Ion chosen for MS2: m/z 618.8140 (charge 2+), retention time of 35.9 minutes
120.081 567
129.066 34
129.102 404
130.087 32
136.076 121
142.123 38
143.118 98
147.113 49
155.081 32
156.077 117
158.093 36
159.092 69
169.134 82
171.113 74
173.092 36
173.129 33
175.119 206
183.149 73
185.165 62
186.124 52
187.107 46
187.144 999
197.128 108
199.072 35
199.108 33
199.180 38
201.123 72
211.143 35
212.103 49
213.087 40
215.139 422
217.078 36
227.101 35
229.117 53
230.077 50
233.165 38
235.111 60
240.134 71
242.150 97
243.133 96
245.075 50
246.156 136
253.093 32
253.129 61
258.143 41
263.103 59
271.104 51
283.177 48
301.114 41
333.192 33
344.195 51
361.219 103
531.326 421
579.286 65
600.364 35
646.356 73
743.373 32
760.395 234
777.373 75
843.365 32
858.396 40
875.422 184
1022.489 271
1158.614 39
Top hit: TLFDNDGISVR
Probability: 0.99
Formula: C53H85N15O19; Mass error: -0.9 ppm; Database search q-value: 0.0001; Neutral mass: 1235.613 Da; Peptide ends: one end was not made by the enzyme; Order taken from the database: T1-L2, G7-I8, S9-V10
Explained peaks: 187.144 is a2; 120.081 is imm(F); 215.139 is b2; 531.326 is y5; 1022.489 is y9; 760.395 is y7; 175.119 is y1; 875.422 is y8; 197.128 is b2-H2O; 361.219 is y3; 143.118 is internal-GI-CO; 171.113 is internal-GI; 646.356 is y6; 201.123 is internal-IS; 240.134 is internal-GIS-H2O; 263.103 is internal-FD; 344.195 is b3-H2O; 230.077 is internal-DN; 187.107 is internal-SV; 258.143 is internal-GIS; 858.396 is b8-H2O; 158.093 is y1-NH3; 173.129 is internal-IS-CO; 743.373 is y7-NH3

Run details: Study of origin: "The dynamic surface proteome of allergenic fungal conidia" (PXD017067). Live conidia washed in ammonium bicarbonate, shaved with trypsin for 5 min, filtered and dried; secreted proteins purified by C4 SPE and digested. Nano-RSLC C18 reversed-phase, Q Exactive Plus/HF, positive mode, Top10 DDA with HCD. Recorded for this sample: organism: Alternaria alternata; material: resting conidia. Enzymatic digestion was performed using trypsin.